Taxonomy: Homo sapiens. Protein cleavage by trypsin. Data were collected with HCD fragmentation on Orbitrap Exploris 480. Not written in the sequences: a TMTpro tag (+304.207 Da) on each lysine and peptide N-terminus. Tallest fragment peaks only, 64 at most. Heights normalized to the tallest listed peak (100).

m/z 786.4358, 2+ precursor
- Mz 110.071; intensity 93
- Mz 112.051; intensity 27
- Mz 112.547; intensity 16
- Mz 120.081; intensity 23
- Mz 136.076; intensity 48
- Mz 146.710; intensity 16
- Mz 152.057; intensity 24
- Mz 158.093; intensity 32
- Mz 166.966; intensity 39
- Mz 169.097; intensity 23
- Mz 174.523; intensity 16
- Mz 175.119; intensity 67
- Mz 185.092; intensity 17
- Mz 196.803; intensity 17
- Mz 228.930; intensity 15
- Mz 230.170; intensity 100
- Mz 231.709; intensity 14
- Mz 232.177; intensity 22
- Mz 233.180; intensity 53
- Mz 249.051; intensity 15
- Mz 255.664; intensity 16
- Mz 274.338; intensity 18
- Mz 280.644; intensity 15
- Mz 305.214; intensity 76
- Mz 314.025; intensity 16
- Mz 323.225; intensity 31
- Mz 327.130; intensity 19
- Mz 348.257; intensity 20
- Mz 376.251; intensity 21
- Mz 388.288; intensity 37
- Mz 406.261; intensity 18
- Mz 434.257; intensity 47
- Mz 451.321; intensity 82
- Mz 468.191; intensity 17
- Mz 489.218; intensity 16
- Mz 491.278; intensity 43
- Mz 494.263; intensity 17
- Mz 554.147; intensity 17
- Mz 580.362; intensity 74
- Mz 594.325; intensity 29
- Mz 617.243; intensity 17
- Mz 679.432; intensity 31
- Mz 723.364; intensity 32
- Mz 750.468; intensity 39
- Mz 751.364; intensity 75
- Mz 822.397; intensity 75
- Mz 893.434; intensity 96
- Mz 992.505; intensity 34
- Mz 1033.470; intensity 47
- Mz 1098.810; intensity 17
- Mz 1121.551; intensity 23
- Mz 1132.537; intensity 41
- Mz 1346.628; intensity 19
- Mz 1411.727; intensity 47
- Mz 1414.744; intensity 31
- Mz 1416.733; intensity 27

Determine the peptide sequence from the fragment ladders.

Charge 2+ and m/z 786.4358 put the neutral mass of the precursor at 1570.857 Da.

The y series is read from the C-terminus and starts from water plus a proton (19.018):
y1 451.321: +432.303 = K(+304.21)
y2 580.362: +129.041 = E
y3 679.432: +99.070 = V
y4 750.468: +71.036 = A
MH+ minus the last y ion: 821.40 = a stretch of undetermined residues

The b ions, taken from the N-terminus, build up from a proton (1.007):
b1 434.257: +433.250 = E with the terminal +304.21
b2 491.278: +57.021 = G
b4 751.364: +260.086 = a gap, perhaps E + M
b5 822.397: +71.033 = A
b6 893.434: +71.037 = A
b7 992.505: +99.071 = V
b8 1121.551: +129.046 = E
MH+ - H2O - last b ion: 432.30 = K(+304.21)

Combined: EG[gap 260.086]AAVEK. These steps give only the mass of each gap.

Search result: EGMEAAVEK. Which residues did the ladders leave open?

260.086 Da is ME, whose residues add up to 260.083.
The peptide's calculated mass is 1570.852 Da.

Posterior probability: 0.99
Ion assignments:
b6	893.434
y1	451.321
intact tag	305.214
b5	822.397
b4	751.364
y2	580.362
b1	434.257
b2	491.278
y4	750.468
b7	992.505
a4	723.364
y3	679.432
a3	594.325
b8	1121.551
a1	406.261